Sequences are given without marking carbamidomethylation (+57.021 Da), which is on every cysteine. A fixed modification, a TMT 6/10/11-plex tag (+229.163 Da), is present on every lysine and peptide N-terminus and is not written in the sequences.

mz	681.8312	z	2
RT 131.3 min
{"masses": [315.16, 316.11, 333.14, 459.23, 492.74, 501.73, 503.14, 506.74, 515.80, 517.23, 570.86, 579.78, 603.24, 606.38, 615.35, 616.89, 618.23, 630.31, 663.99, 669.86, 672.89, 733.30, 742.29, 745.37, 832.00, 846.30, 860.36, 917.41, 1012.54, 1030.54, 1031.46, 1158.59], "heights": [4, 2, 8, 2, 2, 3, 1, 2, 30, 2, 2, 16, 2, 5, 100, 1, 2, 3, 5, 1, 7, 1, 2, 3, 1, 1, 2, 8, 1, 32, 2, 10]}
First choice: GTELDDGIQAD, 0.99
Mods: only the fixed ones
Chemical formula: C53[13C]4H92N13[15N]O24
Theoretical neutral mass: 1361.6513 Da
Matched intensity: 31%
Backbone bonds with an ion: 7 of 10
Observed mass: 1361.648 Da
Peptide ends: one end was not made by the enzyme
Peak identities: {"y(3)-H2O": 315.16, "y(3)": 333.14, "b(3)": 517.23, "b(4)": 630.31, "parent-H2O++": 672.89, "b(5)": 745.37, "b(6)": 860.36, "b(7)": 917.41, "b(8)-H2O": 1012.54, "b(8)": 1030.54, "b(8) isotope": 1031.46, "b(9)": 1158.59}

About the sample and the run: Sample organism: Rattus norvegicus. Protease: trypsin. For these measurements the instrument was Orbitrap Fusion Lumos and fragmentation was done by CID. Fragments were measured at unit resolution, so match them within 0.5 m/z.